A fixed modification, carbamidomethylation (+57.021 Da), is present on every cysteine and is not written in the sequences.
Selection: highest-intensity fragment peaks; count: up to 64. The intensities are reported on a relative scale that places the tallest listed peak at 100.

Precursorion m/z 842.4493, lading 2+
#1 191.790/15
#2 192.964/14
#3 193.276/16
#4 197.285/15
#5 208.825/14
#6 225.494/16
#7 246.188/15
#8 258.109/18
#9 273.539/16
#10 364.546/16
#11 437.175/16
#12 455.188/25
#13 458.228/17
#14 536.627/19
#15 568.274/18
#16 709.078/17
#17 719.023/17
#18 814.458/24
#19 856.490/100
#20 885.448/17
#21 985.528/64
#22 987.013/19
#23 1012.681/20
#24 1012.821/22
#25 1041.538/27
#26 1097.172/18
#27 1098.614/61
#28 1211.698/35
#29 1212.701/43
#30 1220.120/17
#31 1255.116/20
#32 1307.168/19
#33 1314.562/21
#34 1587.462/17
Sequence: AEGSGAIIEPTPVTSVR [fairly high]
Mods: none
Theoretical neutral mass: 1682.8839 Da
Precursor error: +0.1 ppm
Matched intensity: 44%
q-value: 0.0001
From protein: ARF GTPase activator-like protein (CTHT_0038820, G0S3T9)
Residues: 306-322
Neutral mass: 1682.884 Da
Order not shown by the fragments: A1-G3, S4-A6, P10-R17
Identified fragments: 856.490 [y8], 985.528 [y9], 1098.614 [y10], 1211.698 [y11], 258.109 [b3], 455.188 [b6-H2O], 568.274 [b7-H2O], 1212.701 [y11 isotope]

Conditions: Species of origin: Thermochaetoides thermophila. Purified complex I reduced with TCEP, alkylated with IAA, digested on S-Trap, C18 desalted; nanoLC on 50 cm C18 column, 45 min gradient, Orbitrap Fusion Lumos data-dependent HCD. Experimental condition: material: purified mitochondrial complex I. Enzymatic digestion was performed using trypsin. Instrument = Orbitrap Fusion Lumos; fragmentation = HCD.